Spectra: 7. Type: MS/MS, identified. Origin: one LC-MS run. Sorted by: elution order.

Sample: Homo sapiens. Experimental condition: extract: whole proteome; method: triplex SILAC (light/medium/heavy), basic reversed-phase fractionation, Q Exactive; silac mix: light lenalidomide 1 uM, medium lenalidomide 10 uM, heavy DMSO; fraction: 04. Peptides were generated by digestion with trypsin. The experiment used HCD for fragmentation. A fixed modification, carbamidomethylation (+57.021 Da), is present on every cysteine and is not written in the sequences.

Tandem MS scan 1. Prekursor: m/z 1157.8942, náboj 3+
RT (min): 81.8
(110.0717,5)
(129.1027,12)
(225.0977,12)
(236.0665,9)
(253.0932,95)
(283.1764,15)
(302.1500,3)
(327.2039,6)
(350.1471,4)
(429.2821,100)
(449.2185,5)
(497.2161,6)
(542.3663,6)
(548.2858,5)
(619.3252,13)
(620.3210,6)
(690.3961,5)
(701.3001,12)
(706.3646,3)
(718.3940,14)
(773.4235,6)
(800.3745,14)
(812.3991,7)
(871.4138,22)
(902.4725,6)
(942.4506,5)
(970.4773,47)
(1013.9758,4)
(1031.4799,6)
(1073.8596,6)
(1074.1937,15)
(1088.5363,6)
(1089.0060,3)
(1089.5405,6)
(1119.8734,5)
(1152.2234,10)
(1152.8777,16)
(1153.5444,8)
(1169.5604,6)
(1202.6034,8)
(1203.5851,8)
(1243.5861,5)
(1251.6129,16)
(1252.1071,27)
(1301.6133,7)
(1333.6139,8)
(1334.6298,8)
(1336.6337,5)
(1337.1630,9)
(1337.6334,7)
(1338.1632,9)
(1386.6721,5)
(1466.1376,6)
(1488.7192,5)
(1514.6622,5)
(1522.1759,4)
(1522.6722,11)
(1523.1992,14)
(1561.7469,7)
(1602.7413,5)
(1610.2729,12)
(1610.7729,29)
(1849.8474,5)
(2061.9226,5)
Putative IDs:
* DHPFGFVAVPTKNPDGTMNLMNWECAIPGKK	99%
From protein: SUMO-conjugating enzyme UBC9 (UBE2I, P63279)
Position in protein: 19-49
Peaks accounted for: 429.2821: y4 | 542.3663: y5 | 773.4235: y7 | 902.4725: y8 | 1088.5363: y9 | 1202.6034: y10 | 1333.6139: y11 | 1849.8474: y16 | 2061.9226: y18 | 1031.4799: y18(2+) | 1251.6129: y22(2+) | 1336.6337: y24(2+) | 1561.7469: y28(2+) | 1610.2729: y29(2+) | 1073.8596: y29(3+) | 253.0932: b2 | 350.1471: b3 | 497.2161: b4 | 701.3001: b6 | 800.3745: b7 | 871.4138: b8 | 970.4773: b9 | 1522.1759: b27(2+) | 129.1027: y1-18 | 225.0977: a2 | 1152.2234: parent-17(3+) | 283.1764: PGK internal | 302.1500: PFG internal | 327.2039: PTK internal | 449.2185: PFGF internal | 548.2858: PFGFV internal | 619.3252: PFGFVA internal | 110.0717: imm(H) | 1074.1937: y29(3+) isotope | 1089.5405: y9 isotope | 1252.1071: y22(2+) isotope | 1522.6722: b27(2+) isotope | 1610.7729: y29(2+) isotope

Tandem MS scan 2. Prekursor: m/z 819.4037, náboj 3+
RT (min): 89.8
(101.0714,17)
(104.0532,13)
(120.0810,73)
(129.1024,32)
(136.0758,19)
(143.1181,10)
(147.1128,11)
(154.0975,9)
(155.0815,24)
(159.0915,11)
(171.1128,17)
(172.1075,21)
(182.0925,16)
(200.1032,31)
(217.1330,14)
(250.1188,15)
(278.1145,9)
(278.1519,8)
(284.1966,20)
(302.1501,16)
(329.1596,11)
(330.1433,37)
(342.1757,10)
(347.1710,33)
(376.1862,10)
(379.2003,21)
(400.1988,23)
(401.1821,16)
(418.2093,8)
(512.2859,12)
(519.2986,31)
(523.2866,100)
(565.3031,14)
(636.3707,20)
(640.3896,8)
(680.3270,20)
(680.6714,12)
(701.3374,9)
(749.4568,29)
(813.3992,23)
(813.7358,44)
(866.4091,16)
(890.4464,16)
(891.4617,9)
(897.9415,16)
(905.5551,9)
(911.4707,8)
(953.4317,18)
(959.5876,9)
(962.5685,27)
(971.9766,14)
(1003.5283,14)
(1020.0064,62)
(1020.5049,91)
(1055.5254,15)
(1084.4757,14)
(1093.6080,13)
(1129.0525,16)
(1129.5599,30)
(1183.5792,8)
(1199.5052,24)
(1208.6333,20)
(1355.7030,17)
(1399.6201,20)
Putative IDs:
* QAFAPFGPIKSIDMSWDSVTMK	99%
From protein: Poly(U)-binding-splicing factor PUF60 (PUF60, Q9UHX1)
Position in protein: 147-168
Peaks accounted for: 147.1128: y1 | 278.1519: y2 | 379.2003: y3 | 565.3031: y5 | 680.3270: y6 | 866.4091: y7 | 953.4317: y8 | 1084.4757: y9 | 1199.5052: y10 | 1399.6201: y12 | 897.9415: y16(2+) | 1020.0064: y18(2+) | 1055.5254: y19(2+) | 1129.0525: y20(2+) | 200.1032: b2 | 347.1710: b3 | 418.2093: b4 | 129.1024: y1-18 | 182.0925: b2-18 | 329.1596: b3-18 | 330.1433: b3-17 | 400.1988: b4-18 | 401.1821: b4-17 | 701.3374: b7-18 | 911.4707: b9-18 | 1355.7030: b13-17 | 101.0714: a1 | 172.1075: a2 | 813.3992: parent-18(3+) | 813.7358: parent-17(3+) | 155.0815: GP internal | 302.1501: PFG internal | 512.2859: PFGPI internal | 104.0532: imm(M) | 120.0810: imm(F) | 159.0915: imm(W) | 1020.5049: y18(2+) isotope | 1129.5599: y20(2+) isotope

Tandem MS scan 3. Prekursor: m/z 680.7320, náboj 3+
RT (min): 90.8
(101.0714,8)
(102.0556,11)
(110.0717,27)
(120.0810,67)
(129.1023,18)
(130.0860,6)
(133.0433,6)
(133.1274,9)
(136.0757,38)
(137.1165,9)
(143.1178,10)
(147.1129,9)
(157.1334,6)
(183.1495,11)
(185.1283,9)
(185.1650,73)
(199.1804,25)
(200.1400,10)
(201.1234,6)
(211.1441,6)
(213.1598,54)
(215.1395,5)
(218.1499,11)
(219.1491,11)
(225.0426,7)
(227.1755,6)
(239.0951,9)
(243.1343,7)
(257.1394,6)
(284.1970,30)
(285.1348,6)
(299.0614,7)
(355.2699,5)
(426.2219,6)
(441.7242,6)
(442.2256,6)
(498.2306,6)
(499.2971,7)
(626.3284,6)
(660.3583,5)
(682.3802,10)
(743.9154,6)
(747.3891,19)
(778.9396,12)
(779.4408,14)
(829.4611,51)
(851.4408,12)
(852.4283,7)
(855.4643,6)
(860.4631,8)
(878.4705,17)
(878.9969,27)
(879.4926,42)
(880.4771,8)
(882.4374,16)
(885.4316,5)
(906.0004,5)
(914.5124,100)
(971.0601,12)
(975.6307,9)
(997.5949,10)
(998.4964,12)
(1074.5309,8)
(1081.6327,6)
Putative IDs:
* VLAVTAIRENLISALEEAK	99%
From protein: Trifunctional purine biosynthetic protein adenosine-3 (GART, P22102)
Position in protein: 386-404
Peaks accounted for: 147.1129: y1 | 218.1499: y2 | 660.3583: y6 | 747.3891: y7 | 778.9396: y14(2+) | 829.4611: y15(2+) | 878.9969: y16(2+) | 914.5124: y17(2+) | 971.0601: y18(2+) | 213.1598: b2 | 284.1970: b3 | 129.1023: y1-18 | 130.0860: y1-17 | 200.1400: y2-18 | 201.1234: y2-17 | 906.0004: y17-17(2+) | 185.1650: a2 | 157.1334: LA-28 internal | 185.1283: LA internal | 199.1804: LI-28 internal | 215.1395: LE-28 internal | 227.1755: LI internal | 243.1343: LE internal | 102.0556: imm(E) | 779.4408: y14(2+) isotope | 879.4926: y16(2+) isotope

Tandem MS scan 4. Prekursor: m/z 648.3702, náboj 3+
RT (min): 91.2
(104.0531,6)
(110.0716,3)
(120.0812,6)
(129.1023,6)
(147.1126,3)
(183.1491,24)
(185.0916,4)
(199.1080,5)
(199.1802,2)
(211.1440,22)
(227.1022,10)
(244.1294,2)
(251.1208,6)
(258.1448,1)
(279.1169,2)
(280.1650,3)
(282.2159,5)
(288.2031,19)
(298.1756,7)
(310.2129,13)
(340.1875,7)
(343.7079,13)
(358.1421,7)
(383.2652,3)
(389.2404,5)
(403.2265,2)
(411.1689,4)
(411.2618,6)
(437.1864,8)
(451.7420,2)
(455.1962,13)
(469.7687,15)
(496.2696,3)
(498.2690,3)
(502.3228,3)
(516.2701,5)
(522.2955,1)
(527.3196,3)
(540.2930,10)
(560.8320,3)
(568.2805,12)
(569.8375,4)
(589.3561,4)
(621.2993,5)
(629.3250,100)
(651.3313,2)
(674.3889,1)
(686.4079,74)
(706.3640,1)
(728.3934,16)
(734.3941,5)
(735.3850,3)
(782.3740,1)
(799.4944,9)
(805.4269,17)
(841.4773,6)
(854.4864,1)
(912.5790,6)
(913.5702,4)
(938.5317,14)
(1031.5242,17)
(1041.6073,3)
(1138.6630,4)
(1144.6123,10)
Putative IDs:
* MFDKVLAPELIPSILEK	99%
From protein: Kinetochore-associated protein 1 (KNTC1, P50748)
Position in protein: 723-739
Peaks accounted for: 147.1126: y1 | 389.2404: y3 | 502.3228: y4 | 589.3561: y5 | 686.4079: y6 | 343.7079: y6(2+) | 799.4944: y7 | 912.5790: y8 | 1041.6073: y9 | 1138.6630: y10 | 569.8375: y10(2+) | 279.1169: b2 | 621.2993: b5 | 734.3941: b6 | 805.4269: b7 | 451.7420: b8(2+) | 1031.5242: b9 | 516.2701: b9(2+) | 1144.6123: b10 | 129.1023: y1-18 | 258.1448: y2-18 | 560.8320: y10-18(2+) | 251.1208: a2 | 280.1650: IPS-18 internal | 298.1756: IPS internal | 340.1875: PEL internal | 411.2618: LIPS internal | 104.0531: imm(M) | 120.0812: imm(F)

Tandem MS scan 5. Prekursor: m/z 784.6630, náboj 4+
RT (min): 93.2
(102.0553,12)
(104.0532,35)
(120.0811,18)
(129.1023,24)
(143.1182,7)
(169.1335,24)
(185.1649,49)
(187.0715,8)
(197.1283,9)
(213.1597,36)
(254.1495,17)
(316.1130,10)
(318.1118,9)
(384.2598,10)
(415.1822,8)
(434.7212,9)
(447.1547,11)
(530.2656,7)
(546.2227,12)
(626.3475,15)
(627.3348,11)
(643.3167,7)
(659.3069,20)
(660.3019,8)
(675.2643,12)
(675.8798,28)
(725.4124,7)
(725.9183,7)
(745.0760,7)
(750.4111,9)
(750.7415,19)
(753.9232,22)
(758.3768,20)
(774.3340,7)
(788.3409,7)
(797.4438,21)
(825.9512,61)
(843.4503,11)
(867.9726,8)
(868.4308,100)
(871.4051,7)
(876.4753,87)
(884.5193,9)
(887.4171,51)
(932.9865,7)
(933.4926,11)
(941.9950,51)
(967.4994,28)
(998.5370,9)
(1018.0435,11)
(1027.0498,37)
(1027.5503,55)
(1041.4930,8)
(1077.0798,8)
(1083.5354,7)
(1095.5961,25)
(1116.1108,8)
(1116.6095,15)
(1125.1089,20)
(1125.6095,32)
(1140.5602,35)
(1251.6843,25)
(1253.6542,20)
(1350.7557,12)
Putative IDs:
* VIMGEEVEPVGLMTGSGVVGVKVPQFSFSR	99%
From protein: Multifunctional protein CAD (CAD, P27708)
Position in protein: 1241-1270
Peaks accounted for: 643.3167: y5 | 868.4308: y7 | 434.7212: y7(2+) | 967.4994: y8 | 1095.5961: y9 | 1251.6843: y11 | 626.3475: y11(2+) | 1350.7557: y12 | 675.8798: y12(2+) | 725.4124: y13(2+) | 753.9232: y14(2+) | 797.4438: y15(2+) | 825.9512: y16(2+) | 876.4753: y17(2+) | 941.9950: y18(2+) | 998.5370: y19(2+) | 1027.0498: y20(2+) | 1125.1089: y22(2+) | 750.4111: y22(3+) | 213.1597: b2 | 530.2656: b5 | 659.3069: b6 | 758.3768: b7 | 887.4171: b8 | 1083.5354: b10 | 1140.5602: b11 | 1253.6542: b12 | 932.9865: y18-18(2+) | 1018.0435: y20-18(2+) | 1116.1108: y22-18(2+) | 185.1649: a2 | 169.1335: PV-28 internal | 187.0715: GE internal | 197.1283: PV internal | 254.1495: PVG internal | 316.1130: GEE internal | 318.1118: MGE internal | 384.2598: VGVK internal | 415.1822: GEEV internal | 447.1547: MGEE internal | 102.0553: imm(E) | 104.0532: imm(M) | 120.0811: imm(F) | 725.9183: y13(2+) isotope | 750.7415: y22(3+) isotope | 933.4926: y18-18(2+) isotope | 1027.5503: y20(2+) isotope | 1116.6095: y22-18(2+) isotope | 1125.6095: y22(2+) isotope

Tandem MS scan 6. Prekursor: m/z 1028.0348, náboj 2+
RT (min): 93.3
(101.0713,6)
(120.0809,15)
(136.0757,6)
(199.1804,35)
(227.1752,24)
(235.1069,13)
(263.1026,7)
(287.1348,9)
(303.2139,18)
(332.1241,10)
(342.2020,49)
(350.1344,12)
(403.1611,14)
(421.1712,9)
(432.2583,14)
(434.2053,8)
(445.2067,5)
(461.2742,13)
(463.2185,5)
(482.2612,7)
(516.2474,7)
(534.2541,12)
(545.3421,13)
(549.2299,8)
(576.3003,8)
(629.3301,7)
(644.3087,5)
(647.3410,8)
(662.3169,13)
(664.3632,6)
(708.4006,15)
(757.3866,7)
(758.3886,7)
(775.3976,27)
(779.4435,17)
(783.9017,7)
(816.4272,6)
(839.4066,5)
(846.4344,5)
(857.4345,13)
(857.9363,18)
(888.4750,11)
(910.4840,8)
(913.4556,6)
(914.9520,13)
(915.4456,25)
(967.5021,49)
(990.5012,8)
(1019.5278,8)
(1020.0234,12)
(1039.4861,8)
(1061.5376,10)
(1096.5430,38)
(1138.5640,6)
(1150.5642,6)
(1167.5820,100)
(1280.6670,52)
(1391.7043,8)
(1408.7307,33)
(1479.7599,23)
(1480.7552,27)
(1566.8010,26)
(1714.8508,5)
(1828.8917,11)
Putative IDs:
* LIDFSAQIAEGMAYIERK	99%
From protein: Tyrosine-protein kinase Lyn (LYN, P07948)
Position in protein: 344-361
Peaks accounted for: 303.2139: y2 | 432.2583: y3 | 545.3421: y4 | 708.4006: y5 | 779.4435: y6 | 910.4840: y7 | 967.5021: y8 | 1096.5430: y9 | 1167.5820: y10 | 1280.6670: y11 | 1408.7307: y12 | 1479.7599: y13 | 1566.8010: y14 | 783.9017: y14(2+) | 857.4345: y15(2+) | 1828.8917: y16 | 914.9520: y16(2+) | 227.1752: b2 | 342.2020: b3 | 576.3003: b5 | 647.3410: b6 | 775.3976: b7 | 888.4750: b8 | 1150.5642: y10-17 | 1391.7043: y12-17 | 629.3301: b6-18 | 757.3866: b7-18 | 199.1804: a2 | 1019.5278: parent-17(2+) | 235.1069: FS internal | 263.1026: DF internal | 287.1348: SAQ internal | 332.1241: DFS-18 internal | 350.1344: DFS internal | 421.1712: DFSA internal | 434.2053: FSAQ internal | 463.2185: IDFS internal | 101.0713: imm(Q) | 120.0809: imm(F) | 136.0757: imm(Y) | 857.9363: y15(2+) isotope | 915.4456: y16(2+) isotope | 1020.0234: parent-17(2+) isotope | 1480.7552: y13 isotope

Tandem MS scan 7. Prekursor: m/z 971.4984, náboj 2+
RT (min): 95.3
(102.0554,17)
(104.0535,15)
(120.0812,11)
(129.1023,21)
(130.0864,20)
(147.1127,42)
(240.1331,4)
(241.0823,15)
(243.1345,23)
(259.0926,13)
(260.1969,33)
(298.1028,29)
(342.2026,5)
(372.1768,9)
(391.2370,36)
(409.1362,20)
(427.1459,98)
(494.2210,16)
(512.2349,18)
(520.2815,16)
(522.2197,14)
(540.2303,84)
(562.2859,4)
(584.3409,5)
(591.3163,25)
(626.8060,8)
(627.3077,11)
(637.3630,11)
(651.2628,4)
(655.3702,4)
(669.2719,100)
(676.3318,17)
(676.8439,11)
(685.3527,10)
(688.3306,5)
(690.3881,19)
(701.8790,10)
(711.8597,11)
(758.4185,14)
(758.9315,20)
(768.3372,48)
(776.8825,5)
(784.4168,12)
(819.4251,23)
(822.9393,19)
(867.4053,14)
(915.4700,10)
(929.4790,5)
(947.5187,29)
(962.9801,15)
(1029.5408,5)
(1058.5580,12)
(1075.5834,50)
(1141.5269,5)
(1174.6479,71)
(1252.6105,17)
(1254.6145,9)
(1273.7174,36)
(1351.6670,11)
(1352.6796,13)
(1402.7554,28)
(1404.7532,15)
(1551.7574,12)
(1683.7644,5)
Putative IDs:
* (pyro)-QGEELEVVQKEVAEMLK	99%
From protein: RNA exonuclease 4 (REXO4, Q9GZR2)
Position in protein: 303-319
Peaks accounted for: 147.1127: y1 | 260.1969: y2 | 391.2370: y3 | 520.2815: y4 | 591.3163: y5 | 690.3881: y6 | 819.4251: y7 | 947.5187: y8 | 1075.5834: y9 | 1174.6479: y10 | 1273.7174: y11 | 637.3630: y11(2+) | 1402.7554: y12 | 701.8790: y12(2+) | 758.4185: y13(2+) | 822.9393: y14(2+) | 298.1028: b3 | 427.1459: b4 | 540.2303: b5 | 669.2719: b6 | 768.3372: b7 | 867.4053: b8 | 562.2859: b10(2+) | 1252.6105: b11 | 626.8060: b11(2+) | 1351.6670: b12 | 676.3318: b12(2+) | 711.8597: b13(2+) | 1551.7574: b14 | 129.1023: y1-18 | 130.0864: y1-17 | 1058.5580: y9-17 | 409.1362: b4-18 | 522.2197: b5-18 | 651.2628: b6-18 | 512.2349: a5 | 962.9801: parent-17(2+) | 241.0823: EE-18 internal | 243.1345: EL internal | 259.0926: EE internal | 342.2026: LEV internal | 372.1768: EEL internal | 102.0554: imm(E) | 104.0535: imm(M) | 627.3077: b11(2+) isotope | 1352.6796: b12 isotope